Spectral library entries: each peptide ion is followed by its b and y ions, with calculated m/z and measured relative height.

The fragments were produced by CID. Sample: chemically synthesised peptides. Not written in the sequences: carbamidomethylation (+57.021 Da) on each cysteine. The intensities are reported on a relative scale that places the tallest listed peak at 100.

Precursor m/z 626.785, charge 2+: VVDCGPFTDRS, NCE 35
[199.144 11] b2
[262.151 7] y2
[313.151 1] y5++
[314.171 11] b3
[361.677 1] y6++
[377.178 15] y3
[390.188 1] y7++
[470.203 11] y8++
[474.202 12] b4
[478.226 27] y4
[527.717 67] y9++
[531.223 15] b5
[574.264 37] b10++
[577.251 20] y10++
[722.347 42] y6
[775.344 12] b7
[779.368 60] y7
[876.392 5] b8
[939.399 32] y8
[991.419 6] b9
[1054.426 100] y9
[1147.520 1] b10
[1153.494 3] y10

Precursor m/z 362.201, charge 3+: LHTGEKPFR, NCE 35
[126.079 1] b2++
[175.119 2] y1
[205.113 2] b4++
[210.124 26] y3++
[251.150 31] b2
[274.171 4] y4++
[322.187 6] y2
[333.682 4] b6++
[338.692 1] y5++
[352.198 3] b3
[367.203 3] y6++
[382.208 1] b7++
[409.219 5] b4
[417.727 100] y7++
[419.240 51] y3
[455.743 1] b8++
[486.257 20] y8++
[538.262 11] b5
[547.335 2] y4
[666.357 3] b6
[676.378 1] y5
[733.399 1] y6
[834.447 1] y7

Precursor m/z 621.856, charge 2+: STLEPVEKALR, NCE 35
[175.119 1] y1
[189.087 1] b2
[288.203 2] y2
[302.171 3] b3
[308.692 1] y5++
[358.227 1] y6++
[359.240 5] y3
[406.753 35] y7++
[431.214 8] b4
[471.274 5] y8++
[478.258 1] b9++
[487.335 12] y4
[527.816 20] y9++
[528.266 20] b5
[578.340 11] y10++
[616.378 4] y5
[627.335 1] b6
[715.446 4] y6
[756.377 3] b7
[812.499 100] y7
[884.472 2] b8
[941.541 13] y8
[955.509 1] b9
[1054.625 4] y9
[1068.594 6] b10
[1155.673 1] y10